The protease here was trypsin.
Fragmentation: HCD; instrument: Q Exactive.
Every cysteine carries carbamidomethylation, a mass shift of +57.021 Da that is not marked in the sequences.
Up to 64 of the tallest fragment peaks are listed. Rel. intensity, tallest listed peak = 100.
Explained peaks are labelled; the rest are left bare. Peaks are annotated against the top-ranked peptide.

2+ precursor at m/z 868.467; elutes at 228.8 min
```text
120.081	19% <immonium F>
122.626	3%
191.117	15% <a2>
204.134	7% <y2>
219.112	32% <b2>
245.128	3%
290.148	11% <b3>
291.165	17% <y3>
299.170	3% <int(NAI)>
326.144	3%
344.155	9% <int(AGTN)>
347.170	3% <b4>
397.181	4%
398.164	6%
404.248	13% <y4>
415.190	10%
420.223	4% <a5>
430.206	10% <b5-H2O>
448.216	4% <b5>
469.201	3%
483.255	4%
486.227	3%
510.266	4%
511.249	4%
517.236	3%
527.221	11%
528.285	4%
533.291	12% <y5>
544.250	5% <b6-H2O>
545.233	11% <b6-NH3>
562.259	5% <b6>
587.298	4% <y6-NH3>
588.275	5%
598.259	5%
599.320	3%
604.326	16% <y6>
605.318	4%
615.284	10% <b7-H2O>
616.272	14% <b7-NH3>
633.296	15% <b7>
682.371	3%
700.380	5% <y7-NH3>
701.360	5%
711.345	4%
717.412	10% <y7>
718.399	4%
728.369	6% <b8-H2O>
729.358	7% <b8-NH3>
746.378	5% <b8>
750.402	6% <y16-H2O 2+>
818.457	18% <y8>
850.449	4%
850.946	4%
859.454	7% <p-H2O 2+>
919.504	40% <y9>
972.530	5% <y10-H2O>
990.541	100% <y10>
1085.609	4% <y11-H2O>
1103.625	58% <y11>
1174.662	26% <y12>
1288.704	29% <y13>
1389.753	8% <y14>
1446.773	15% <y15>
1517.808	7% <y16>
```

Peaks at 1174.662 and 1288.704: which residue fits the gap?
They sit 114.042 apart, and that matches asparagine (N) (residue mass 114.043).

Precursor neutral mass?
1734.919 Da, which is the difference m/z − 1.00728 multiplied by 2.

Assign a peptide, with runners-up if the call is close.
FAAGTNAIATTLAELSGK
Confidence: confident
Not ruled out: none

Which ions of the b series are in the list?
b2, b3, b4, b5, b6, b7 and b8.